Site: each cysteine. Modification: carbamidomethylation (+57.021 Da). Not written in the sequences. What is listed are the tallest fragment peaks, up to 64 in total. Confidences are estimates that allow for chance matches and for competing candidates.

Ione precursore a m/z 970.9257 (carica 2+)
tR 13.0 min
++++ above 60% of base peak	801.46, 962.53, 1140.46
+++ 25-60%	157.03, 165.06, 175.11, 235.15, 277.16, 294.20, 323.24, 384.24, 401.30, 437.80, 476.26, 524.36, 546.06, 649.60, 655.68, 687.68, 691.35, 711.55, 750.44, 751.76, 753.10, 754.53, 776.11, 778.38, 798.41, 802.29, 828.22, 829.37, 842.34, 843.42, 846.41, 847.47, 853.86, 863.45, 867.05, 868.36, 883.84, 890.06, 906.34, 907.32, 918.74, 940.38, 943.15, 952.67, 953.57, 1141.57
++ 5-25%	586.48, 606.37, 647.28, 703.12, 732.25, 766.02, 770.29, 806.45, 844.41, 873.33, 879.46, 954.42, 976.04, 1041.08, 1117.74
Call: RHPLCCGSGDNTANPER
Certainty: 99%
Not ruled out: none
Chemical formula: C75H121N29O28S2
Theoretical neutral mass: 1939.8377 Da
Error: -0.5 ppm
Intensity explained: 25%
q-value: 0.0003
Protein match: R3H domain-containing protein 1 (R3HDM1, Q15032)
Species: Homo sapiens
Precursor neutral mass: 1939.837 Da
Order not fixed by the main ion series: R1-H2, L4-C6, G7-D10, N11-T12, A13-N14, P15-E16
Interpreted peaks: 801.46 = y7+, 1140.46 = b10+, 175.11 = y1+, 1141.57 = b10+ M+1, 802.29 = y7+ M+1, 294.20 = b2+, 401.30 = y3+, 863.45 = b7-H2O+, 384.24 = y3-NH3+, 277.16 = b2-NH3+, 776.11 = y14++, 647.28 = b5-NH3+, 1117.74 = y11+, 806.45 = b6-H2O+, 586.48 = y5+

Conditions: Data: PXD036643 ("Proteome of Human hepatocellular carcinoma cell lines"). Organism of origin: Homo sapiens. Sample details: run type: fraction series; strain: HCCLM3; material: cultured cells; health: hepatocellular carcinoma; medium: DMEM with 10% fetal bovine serum; extract: whole-cell lysate tryptic peptides, high-pH reversed-phase fractionated; fraction: 2. Protease for the digest: trypsin. Note that the data were acquired on Q Exactive HF with HCD fragmentation. Fragment m/z values are accurate only to about 0.5.